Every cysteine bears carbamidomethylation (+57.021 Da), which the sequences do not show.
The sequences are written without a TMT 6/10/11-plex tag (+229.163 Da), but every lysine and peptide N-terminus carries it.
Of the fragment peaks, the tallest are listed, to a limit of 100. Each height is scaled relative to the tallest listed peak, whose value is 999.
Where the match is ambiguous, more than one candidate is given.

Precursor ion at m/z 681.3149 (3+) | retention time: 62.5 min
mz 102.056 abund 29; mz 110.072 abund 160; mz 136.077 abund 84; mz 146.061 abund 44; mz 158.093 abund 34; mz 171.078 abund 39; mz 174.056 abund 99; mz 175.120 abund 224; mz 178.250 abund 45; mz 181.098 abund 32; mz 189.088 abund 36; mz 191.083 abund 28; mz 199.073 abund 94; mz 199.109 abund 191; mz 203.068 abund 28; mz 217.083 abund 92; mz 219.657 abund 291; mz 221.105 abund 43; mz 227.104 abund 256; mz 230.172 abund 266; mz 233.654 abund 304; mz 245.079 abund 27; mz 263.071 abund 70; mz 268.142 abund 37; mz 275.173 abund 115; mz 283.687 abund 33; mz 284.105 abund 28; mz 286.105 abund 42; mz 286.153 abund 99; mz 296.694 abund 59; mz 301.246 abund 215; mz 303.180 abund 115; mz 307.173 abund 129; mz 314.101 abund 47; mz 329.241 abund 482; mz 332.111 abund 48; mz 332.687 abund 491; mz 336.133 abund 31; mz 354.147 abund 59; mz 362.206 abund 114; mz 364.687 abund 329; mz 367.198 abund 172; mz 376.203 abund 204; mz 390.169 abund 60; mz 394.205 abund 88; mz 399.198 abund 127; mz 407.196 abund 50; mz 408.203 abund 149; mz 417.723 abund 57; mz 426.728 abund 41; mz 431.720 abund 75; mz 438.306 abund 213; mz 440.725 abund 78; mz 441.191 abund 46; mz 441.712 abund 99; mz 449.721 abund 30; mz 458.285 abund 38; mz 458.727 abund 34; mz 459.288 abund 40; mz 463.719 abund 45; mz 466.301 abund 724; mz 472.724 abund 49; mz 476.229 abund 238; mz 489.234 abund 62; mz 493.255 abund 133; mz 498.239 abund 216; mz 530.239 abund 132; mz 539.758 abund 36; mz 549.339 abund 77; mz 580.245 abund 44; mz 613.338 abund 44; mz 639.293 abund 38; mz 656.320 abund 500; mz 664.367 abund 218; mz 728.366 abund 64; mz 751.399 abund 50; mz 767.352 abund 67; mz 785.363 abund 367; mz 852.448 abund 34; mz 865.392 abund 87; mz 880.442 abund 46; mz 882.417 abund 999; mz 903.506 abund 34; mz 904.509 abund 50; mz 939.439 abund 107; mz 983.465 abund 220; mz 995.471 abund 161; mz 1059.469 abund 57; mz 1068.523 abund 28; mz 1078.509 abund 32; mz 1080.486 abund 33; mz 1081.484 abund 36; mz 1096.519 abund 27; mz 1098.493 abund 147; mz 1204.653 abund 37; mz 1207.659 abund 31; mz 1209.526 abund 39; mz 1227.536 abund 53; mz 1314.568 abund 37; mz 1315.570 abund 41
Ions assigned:
| m/z | ion |
|---|---|
| 175.120 | y(1) |
| 303.180 | y(2) |
| 493.255 | y(3) |
| 656.320 | y(4) |
| 785.363 | y(5) |
| 882.417 | y(6) |
| 441.712 | y(6)(2+) |
| 983.465 | y(7) |
| 1098.493 | y(8) |
| 1227.536 | y(9) |
| 1314.568 | y(10) |
| 329.241 | b(1) |
| 466.301 | b(2) |
| 233.654 | b(2)(2+) |
| 613.338 | b(3) |
| 307.173 | b(3)(2+) |
| 728.366 | b(4) |
| 364.687 | b(4)(2+) |
| 408.203 | b(5)(2+) |
| 472.724 | b(6)(2+) |
| 1059.469 | b(7) |
| 530.239 | b(7)(2+) |
| 158.093 | y(1)-NH3 |
| 286.153 | y(2)-NH3 |
| 476.229 | y(3)-NH3 |
| 639.293 | y(4)-NH3 |
| 767.352 | y(5)-H2O |
| 865.392 | y(6)-NH3 |
| 1080.486 | y(8)-H2O |
| 1209.526 | y(9)-H2O |
| 549.339 | b(3)-CH4SO |
| 664.367 | b(4)-CH4SO |
| 751.399 | b(5)-CH4SO |
| 399.198 | b(5)-H2O(2+) |
| 880.442 | b(6)-CH4SO |
| 463.719 | b(6)-H2O(2+) |
| 995.471 | b(7)-CH4SO |
| 1096.519 | b(8)-CH4SO |
| 301.246 | a(1) |
| 438.306 | a(2) |
| 181.098 | TP-H2O internal |
| 189.088 | SE-CO internal |
| 199.073 | SE-H2O internal |
| 199.109 | TP internal |
| 203.068 | DS internal |
| 217.083 | SE internal |
| 227.104 | PE internal |
| 245.079 | ED internal |
| 263.071 | M[+15.9949]D internal |
| 314.101 | DSE-H2O internal |
| 332.111 | DSE internal |
| 354.147 | YW[+3.9949] internal |
| 390.169 | PEY internal |
| 580.245 | PEYW[+3.9949] internal |
| 102.056 | imm(E) |
| 110.072 | imm(H) |
| 136.077 | imm(Y) |
| 230.172 | cleaved tag |
| 1081.484 | y(8)-H2O 13C |
| 1315.570 | y(10) 13C |
Hits: {"VHM[+15.9949]DSEDTPEYW[+3.9949]QR": 0.90}
Chemical formula: C84[13C]4H129N22[15N]O31S
Error: +8.7 ppm
Matched intensity: 74%
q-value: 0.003
Protein: Chorismate synthase (aroC, B8FQ92)
Protein positions: 164-177
Precursor neutral mass: 2040.923 Da
Order not fixed by the main ion series: none

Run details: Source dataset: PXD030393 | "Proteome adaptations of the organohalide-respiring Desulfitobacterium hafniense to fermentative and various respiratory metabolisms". The sample originates from Desulfitobacterium hafniense DCB-2. Sample details: strain: DCB-2; material: cells; extract: OFF-Gel peptide fraction; fraction: 01. The protease here was trypsin. Instrument: Orbitrap Fusion Lumos; fragmentation: HCD.